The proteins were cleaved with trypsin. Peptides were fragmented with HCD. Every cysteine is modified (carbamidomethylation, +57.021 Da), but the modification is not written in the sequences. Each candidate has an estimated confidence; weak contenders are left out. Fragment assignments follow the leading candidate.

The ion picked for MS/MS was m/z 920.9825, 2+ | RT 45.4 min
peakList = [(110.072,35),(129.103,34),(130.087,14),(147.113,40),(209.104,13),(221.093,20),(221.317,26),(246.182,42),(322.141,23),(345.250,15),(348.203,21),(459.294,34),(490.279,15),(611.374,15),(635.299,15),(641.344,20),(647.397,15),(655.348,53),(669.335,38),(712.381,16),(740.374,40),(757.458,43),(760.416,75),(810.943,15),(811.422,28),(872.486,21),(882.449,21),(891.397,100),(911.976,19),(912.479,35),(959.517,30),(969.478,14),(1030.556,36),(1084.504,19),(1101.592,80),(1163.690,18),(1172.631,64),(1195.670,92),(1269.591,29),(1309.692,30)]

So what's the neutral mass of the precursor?
Evaluating 2 × (m/z − 1.00728) gives 1839.950 Da.

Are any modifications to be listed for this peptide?
Modified: yes (deamidation on N11).

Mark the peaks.
y1 147.113, y2 246.182, y3 345.250, y4 459.294, y7 757.458, y8 872.486, y9 959.517, y10 1030.556, y11 1101.592, y12 1172.631, y13 1309.692, y13++ 655.348, y15++ 760.416, y16++ 810.943, b2 221.093, b3 322.141, b6 669.335, b7 740.374, b9 882.449, b10 969.478, b11 1084.504, b13 1269.591, b13++ 635.299, y1-H2O 129.103, y1-NH3 130.087, a6 641.344, a7 712.381, parent-H2O++ 911.976, parent-NH3++ 912.479, internal-HA 209.104, internal-PLH 348.203, internal-PLHAA 490.279, imm H 110.072

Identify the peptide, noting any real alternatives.
1) GYTPLHAAASN(+0.98)GQINVVK | firm, 99%

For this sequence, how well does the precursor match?
The expected m/z is 920.9812, making the error +1.4 ppm.

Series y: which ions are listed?
y1, y2, y3, y4, y7, y8, y9, y10, y11, y12, y13, y15 and y16.